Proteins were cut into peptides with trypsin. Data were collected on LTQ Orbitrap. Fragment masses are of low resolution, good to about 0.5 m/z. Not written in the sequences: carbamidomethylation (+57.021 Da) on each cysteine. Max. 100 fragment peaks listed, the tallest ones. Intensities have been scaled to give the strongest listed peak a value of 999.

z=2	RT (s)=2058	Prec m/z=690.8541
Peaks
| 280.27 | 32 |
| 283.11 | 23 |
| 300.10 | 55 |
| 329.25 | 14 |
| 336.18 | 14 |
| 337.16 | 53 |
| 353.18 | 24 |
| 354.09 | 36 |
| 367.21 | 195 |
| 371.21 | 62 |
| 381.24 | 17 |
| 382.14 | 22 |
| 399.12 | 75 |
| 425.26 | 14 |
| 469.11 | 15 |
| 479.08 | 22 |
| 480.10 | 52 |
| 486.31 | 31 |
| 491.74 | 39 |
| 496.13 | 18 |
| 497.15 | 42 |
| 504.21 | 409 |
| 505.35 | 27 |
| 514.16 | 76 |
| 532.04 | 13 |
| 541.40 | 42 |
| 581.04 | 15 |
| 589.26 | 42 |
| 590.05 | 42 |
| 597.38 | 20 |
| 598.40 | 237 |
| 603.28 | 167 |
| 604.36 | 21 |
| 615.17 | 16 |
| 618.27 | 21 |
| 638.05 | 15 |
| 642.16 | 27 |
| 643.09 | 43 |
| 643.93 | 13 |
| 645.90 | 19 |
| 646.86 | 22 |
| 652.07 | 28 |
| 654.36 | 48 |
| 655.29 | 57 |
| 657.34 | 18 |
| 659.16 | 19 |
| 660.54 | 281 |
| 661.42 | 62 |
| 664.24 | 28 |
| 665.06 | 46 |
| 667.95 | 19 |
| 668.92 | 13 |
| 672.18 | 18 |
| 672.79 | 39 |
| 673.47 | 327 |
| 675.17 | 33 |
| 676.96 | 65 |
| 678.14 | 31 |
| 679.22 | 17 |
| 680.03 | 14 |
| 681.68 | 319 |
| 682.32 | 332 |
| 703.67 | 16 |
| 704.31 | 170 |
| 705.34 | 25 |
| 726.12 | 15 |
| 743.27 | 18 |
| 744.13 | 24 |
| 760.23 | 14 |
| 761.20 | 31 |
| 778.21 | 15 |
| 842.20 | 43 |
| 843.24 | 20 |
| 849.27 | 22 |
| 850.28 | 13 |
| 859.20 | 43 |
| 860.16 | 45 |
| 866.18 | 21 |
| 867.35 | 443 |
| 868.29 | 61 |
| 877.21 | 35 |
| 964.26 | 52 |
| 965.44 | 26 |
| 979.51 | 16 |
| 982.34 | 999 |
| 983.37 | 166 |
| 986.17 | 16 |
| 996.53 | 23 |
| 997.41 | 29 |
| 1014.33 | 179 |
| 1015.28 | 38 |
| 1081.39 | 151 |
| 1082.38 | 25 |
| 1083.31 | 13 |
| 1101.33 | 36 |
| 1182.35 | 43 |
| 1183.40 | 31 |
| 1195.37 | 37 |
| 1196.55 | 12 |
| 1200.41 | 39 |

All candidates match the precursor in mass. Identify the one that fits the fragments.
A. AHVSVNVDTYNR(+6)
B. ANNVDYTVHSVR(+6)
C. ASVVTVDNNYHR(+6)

Choice B, ANNVDYTVHSVR(+6).

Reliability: firm
Ions assigned: y2 = 280.27, y3 = 367.21, y4 = 504.21, y5 = 603.28, y6 = 704.31, y7 = 867.35, y8 = 982.34, y9 = 1081.39, y10++ = 598.40, y11++ = 655.29, b3 = 300.10, b4 = 399.12, b5 = 514.16, b9 = 1014.33, b10 = 1101.33, b11 = 1200.41, b3-NH3 = 283.11, b4-NH3 = 382.14, b5-NH3 = 497.15, b7-NH3 = 761.20, b9-NH3 = 997.41, a4 = 371.21, parent-H2O++ = 681.68, y4 iso1 = 505.35, y5 iso1 = 604.36, y6 iso1 = 705.34, y7 iso1 = 868.29, y8 iso1 = 983.37, b9 iso1 = 1015.28, y9 iso1 = 1082.38